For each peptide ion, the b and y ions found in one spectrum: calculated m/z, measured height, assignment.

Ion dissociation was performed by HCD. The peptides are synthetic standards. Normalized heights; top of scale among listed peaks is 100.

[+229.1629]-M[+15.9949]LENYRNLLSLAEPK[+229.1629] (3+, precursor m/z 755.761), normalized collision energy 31
237.1679(3) y2(2+), 376.2757(10) y1, 377.2056(7) b1, 473.3285(100) y2,
490.2897(2) b2, 526.7734(8) b6(2+), 583.7949(6) b7(2+), 602.3711(18) y3,
619.3323(4) b3, 640.3370(6) b8(2+), 673.4082(25) y4, 685.4219(3) y10(2+),
696.8790(10) b9(2+), 740.3950(13) b10(2+), 766.9536(4) y11(2+), 786.4922(11) y5,
796.9370(17) b11(2+), 823.9750(15) y12(2+), 832.4556(17) b12(2+), 873.5243(23) y6,
888.4963(10) y13(2+), 896.4385(4) b5, 896.9769(55) b13(2+), 945.0383(21) y14(2+),
1099.6924(3) y8, 1213.7354(5) y9, 1792.9465(3) b13

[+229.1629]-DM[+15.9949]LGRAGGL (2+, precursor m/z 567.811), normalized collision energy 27
132.1019(15) y1, 189.1234(22) y2, 246.1448(16) y3, 345.1971(100) b1,
409.7232(51) b5(2+), 445.2418(16) b6(2+), 473.7525(9) b7(2+), 492.2325(12) b2,
502.2632(25) b8(2+), 530.3045(12) y6, 605.3166(18) b3, 643.3886(10) y7,
662.3381(8) b4, 790.4240(38) y8

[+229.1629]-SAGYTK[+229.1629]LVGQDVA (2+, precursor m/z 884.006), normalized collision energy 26
317.2022(5) b1, 388.2393(4) b2, 445.2608(2) b3, 489.2303(2) y5,
533.8185(4) b6(2+), 588.2988(2) y6, 590.3605(8) b7(2+), 608.3242(3) b4,
639.8947(41) b8(2+), 668.4055(6) b9(2+), 701.3828(1) y7, 709.3718(2) b5,
732.4348(19) b10(2+), 789.9482(100) b11(2+), 839.4824(75) b12(2+), 1058.6407(2) y8,
1066.6298(1) b6, 1159.6884(1) y9, 1179.7137(2) b7, 1278.7822(2) b8,
1379.7732(1) y11

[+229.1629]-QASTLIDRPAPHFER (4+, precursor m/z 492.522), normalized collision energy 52
120.0811(32) imm F, 175.1190(48) y1, 226.1186(3) y3(2+), 229.1187(2) y5(3+),
294.6481(6) y4(2+), 304.1616(9) y2, 343.1745(4) y5(2+), 358.2288(100) b1,
429.2659(41) b2, 451.2299(21) y3, 505.2700(2) y8(2+), 516.2979(24) b3,
537.2864(1) y14(3+), 555.3088(3) b13(3+), 557.8245(3) b8(2+), 588.2889(7) y4,
606.3509(2) b9(2+), 617.3456(14) b4, 641.8694(1) b10(2+), 685.3416(12) y5,
730.4297(6) b5, 756.3787(3) y6, 843.5137(2) b6, 853.4315(11) y7,
958.5406(3) b7

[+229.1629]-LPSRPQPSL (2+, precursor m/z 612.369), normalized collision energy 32
132.1019(1) y1, 219.1339(4) y2, 316.1867(42) y3, 342.2237(7) b4(2+),
343.2543(100) b1, 390.7501(3) b5(2+), 454.7794(14) b6(2+), 503.3058(3) b7(2+),
527.3391(2) b3, 541.2980(9) y5, 546.8218(10) b8(2+), 683.4402(7) b4,
784.4312(1) y7, 881.4839(66) y8, 908.5515(2) b6

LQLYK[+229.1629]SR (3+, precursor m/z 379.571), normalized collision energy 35
175.1190(100) y1, 242.1499(13) b2, 262.1510(7) y2, 310.2081(9) y3(2+),
391.7397(28) y4(2+), 448.2818(74) y5(2+), 512.3110(34) y6(2+), 619.4089(2) y3,
782.4722(4) y4

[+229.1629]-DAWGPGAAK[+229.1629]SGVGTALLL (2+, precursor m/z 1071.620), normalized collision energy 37
132.1019(1) y1, 245.1860(3) y2, 345.1971(100) b1, 416.2343(15) b2,
602.3136(14) b3, 656.8743(10) b9(2+), 659.3350(12) b4, 700.3903(11) b10(2+),
728.9011(14) b11(2+), 778.4353(13) b12(2+), 806.9460(13) b13(2+), 813.4092(3) b6,
857.4698(22) b14(2+), 892.9884(34) b15(2+), 949.5305(27) b16(2+), 955.4835(6) b8,
1006.0725(8) b17(2+), 1187.7561(2) y10, 1483.9045(5) y14, 1540.9260(3) y15,
1798.0425(3) y17

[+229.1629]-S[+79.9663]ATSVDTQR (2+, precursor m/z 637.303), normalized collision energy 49
175.1190(86) y1, 303.1775(11) y2, 397.1686(8) b1, 404.2252(100) y3,
519.2521(7) y4, 618.3206(3) y5, 705.3526(6) y6, 806.4003(6) y7,
877.4374(4) y8